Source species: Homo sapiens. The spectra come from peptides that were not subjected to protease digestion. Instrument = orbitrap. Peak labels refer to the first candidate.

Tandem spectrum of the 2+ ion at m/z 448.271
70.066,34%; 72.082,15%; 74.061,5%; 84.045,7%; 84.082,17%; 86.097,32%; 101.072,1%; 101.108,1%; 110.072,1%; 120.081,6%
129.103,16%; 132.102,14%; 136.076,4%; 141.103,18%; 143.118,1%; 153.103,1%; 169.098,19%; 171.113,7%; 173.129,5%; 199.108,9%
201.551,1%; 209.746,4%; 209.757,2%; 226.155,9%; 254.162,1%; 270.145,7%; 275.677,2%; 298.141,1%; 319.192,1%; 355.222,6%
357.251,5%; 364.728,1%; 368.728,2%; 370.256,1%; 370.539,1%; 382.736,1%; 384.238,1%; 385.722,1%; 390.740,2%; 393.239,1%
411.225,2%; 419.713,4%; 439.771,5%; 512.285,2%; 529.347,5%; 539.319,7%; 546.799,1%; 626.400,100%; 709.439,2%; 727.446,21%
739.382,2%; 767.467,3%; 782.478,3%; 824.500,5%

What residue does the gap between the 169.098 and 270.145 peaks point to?
Gap 101.047: threonine (T), residue mass 101.048.

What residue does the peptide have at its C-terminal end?
L/I, leucine or isoleucine.

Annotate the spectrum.
132.10: y1
529.35: y5
626.40: y6
727.45: y7
824.50: y8
169.10: b2
270.15: b3
709.44: y7-18
355.22: y7-18(2+)
141.10: a2
171.11: int PT-28
199.11: int PT
70.07: Imm-P
74.06: Imm-T
86.10: Imm-L/I

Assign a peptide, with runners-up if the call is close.
APTPGRALL
Estimated probability: 0.99

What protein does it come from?
SH3 and PX domain-containing protein 2B (SH3PXD2B, A1X283), residues 791 to 799.

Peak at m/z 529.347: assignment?
The ion y5 gives the peak at m/z 529.347; it corresponds to the last 5 residues (GRALL), charge 1+.

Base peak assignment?
m/z: 626.400 | Ion: y6 | Description: the last 6 residues (PGRALL), charge 1+